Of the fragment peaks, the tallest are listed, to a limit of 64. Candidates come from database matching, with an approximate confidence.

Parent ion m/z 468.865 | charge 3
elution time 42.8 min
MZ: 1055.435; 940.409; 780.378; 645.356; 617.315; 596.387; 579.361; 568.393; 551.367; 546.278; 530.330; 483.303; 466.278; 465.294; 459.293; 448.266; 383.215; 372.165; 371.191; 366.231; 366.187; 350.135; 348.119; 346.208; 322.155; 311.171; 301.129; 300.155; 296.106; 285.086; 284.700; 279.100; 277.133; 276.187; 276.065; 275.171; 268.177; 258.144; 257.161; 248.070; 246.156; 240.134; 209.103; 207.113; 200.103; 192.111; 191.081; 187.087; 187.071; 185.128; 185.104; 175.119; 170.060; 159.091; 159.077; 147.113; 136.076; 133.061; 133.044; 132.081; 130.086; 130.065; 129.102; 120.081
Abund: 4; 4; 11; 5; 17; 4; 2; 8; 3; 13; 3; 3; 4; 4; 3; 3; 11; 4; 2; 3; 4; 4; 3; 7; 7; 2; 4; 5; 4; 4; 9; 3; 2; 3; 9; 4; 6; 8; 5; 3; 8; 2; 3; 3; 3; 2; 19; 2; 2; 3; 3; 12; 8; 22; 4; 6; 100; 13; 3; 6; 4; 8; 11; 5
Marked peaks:
133.044 → immonium C(cam)
136.076 → immonium Y
159.091 → immonium W
175.119 → y1
192.111 → y3²⁺
209.103 → HA internal
246.156 → y2
248.070 → DC(+57.02)-CO internal
276.065 → DC(+57.02) internal
301.129 → YH internal
322.155 → a2
366.187 → y3-NH3
372.165 → AYH internal
383.215 → y3
546.278 → y4
617.315 → y5
780.378 → y6
940.409 → y7
1055.435 → y8
Candidates, best first:
  YWDC(+57.02)YAYHAR [0.98]
Formula: C65H81N17O17S
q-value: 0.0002
Further peaks fit a co-eluting peptide: KRPTIYDALAQK (3+), giving y1 147.113, y2 275.171, y3 346.208, y4 459.293, b4 483.303, y5 530.330, b5 596.387, y6 645.356

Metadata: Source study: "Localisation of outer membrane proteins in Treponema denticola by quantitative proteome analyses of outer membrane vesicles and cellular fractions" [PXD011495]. The sample originates from Treponema denticola ATCC 35405. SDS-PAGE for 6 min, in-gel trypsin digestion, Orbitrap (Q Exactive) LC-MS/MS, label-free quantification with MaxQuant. The sample: strain: ATCC 35405. Digest: trypsin. The instrument used was Q Exactive.